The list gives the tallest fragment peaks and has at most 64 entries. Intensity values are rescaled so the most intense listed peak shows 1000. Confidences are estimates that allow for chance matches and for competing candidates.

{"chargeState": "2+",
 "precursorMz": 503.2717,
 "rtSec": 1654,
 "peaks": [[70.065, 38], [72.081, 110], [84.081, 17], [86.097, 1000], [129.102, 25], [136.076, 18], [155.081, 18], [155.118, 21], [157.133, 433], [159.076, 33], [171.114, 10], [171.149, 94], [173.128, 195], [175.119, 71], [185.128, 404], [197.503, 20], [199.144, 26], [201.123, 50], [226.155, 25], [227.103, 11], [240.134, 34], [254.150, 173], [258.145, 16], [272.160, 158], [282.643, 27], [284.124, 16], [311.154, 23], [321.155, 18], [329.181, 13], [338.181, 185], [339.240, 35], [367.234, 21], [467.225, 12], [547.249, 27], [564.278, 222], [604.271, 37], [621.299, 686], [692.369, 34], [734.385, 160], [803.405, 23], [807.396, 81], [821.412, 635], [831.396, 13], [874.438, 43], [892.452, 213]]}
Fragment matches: imm. P = 70.065; imm. L/I = 86.097; imm. Y = 136.076; internal GP = 155.081; a2+ = 157.133; internal AS = 159.076; internal LG = 171.114; internal SL-CO = 173.128; y1+ = 175.119; b2+ = 185.128; internal SL = 201.123; internal PE = 227.103; internal SLG-H2O = 240.134; b3-H2O+ = 254.150; internal SLG = 258.145; b3+ = 272.160; y4++ = 282.643; internal GPE = 284.124; y5++ = 311.154; y2-NH3+ = 321.155; internal ASLG = 329.181; y2+ = 338.181; b4-H2O+ = 367.234; y3+ = 467.225; y4-NH3+ = 547.249; y4+ = 564.278; y5-NH3+ = 604.271; y5+ = 621.299; y6+ = 734.385; y7-H2O+ = 803.405; y7+ = 821.412; y8-H2O+ = 874.438; y8+ = 892.452
Peptide call: IASLGPEYR (99%)
Chemical formula: C45H72N12O14
Calculated monoisotopic mass: 1004.5291 Da
Share of listed intensity explained: 91%
Bonds covered: 8 of 8
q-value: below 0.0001
Source protein: amidase (SMACR_01628, A0A8S8ZWM5)
Protein positions: 25-33
Observed mass: 1004.529 Da

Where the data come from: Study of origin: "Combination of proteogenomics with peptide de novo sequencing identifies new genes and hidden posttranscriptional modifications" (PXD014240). Species of origin: Sordaria macrospora. Sample conditions: strain: R19027 (wild type); genotype: wild type; genome: PRJNA391581; material: mycelium; time: 7 days; medium: BMM liquid medium; method: trypsin digestion, pH 8. Peptides were produced with trypsin as the protease.